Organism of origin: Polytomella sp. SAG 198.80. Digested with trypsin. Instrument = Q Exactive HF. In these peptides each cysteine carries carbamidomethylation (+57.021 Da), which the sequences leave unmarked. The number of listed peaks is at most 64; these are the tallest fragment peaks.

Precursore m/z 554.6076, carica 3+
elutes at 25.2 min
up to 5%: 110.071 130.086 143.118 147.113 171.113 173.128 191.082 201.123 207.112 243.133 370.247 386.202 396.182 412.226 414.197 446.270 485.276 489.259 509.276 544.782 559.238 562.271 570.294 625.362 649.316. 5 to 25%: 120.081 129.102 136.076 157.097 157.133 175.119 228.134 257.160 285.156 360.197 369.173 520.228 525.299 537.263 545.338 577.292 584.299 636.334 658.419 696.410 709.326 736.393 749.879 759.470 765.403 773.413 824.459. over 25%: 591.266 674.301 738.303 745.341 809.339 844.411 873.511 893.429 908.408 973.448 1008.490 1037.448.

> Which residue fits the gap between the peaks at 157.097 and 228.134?
Measured gap 71.037 versus residue mass 71.037: a match to alanine (A).

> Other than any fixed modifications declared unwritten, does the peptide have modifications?
Yes (oxidation on M12).

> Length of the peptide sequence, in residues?
17 residues in total.

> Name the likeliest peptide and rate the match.
GVALGGGLEVAM(+15.99)ACNAR 0.99

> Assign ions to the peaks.
a2 at 129.10, b2 at 157.10, y1 at 175.12, b3 at 228.13, LGGG internal at 285.16, y3 at 360.20, y4 at 520.23, y5 at 591.27, b8 at 625.36, y6-CH4SO at 674.30, y14-NH3 2+ at 709.33, b9-H2O at 736.39, y6 at 738.30, y7-CH4SO at 745.34, y7 at 809.34, y8-CH4SO at 844.41, y8 at 908.41, y9-CH4SO at 973.45, y9 at 1037.45

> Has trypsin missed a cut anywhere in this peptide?
No site was missed.

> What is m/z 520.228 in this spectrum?
m/z 520.228 is due to y4, that is, the last 4 residues (CNAR), charge 1+.

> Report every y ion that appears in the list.
y1, y3, y4, y5, y6, y7, y8 and y9.